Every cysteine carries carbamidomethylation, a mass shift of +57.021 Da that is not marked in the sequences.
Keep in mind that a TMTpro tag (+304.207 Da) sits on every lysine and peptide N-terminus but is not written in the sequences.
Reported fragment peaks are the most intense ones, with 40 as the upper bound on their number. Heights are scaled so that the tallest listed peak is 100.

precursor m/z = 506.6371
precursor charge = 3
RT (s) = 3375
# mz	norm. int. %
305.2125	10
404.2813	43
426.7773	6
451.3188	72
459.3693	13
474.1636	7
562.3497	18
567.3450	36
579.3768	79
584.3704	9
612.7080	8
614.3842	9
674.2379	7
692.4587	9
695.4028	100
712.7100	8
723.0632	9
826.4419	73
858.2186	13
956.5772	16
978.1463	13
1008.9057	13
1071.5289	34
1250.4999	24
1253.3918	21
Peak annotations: y1 +K at 451.3188 | y2 +Q at 579.3768 | y3 +L at 692.4587 | b1 +V at 404.2813 | b2 +Y at 567.3450 | b3 +Q at 695.4028 | b4 +M at 826.4419 | y2-NH3 at 562.3497 | tag ion at 305.2125
ID: VYQMLQK
Estimated probability: 99%
Close rivals: none
Mods: only the fixed ones; Formula: C57[13C]14H118N12[15N]4O17S; Precursor error: -2.5 ppm; Bonds covered: 6 of 6; Precursor neutral mass: 1516.889 Da

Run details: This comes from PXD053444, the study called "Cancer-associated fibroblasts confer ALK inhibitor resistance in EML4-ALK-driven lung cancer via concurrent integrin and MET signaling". Organism of origin: Homo sapiens. Conditions of this sample: run type: fraction series; extract: whole proteome (no phospho-enrichment); tmt channels: vehicle (DMSO) or ALK inhibitor (AL1), monoculture or coculture with fibroblasts, 4 replicates each; fraction: 03. Digestion protease: trypsin. The measurements were made on Q Exactive.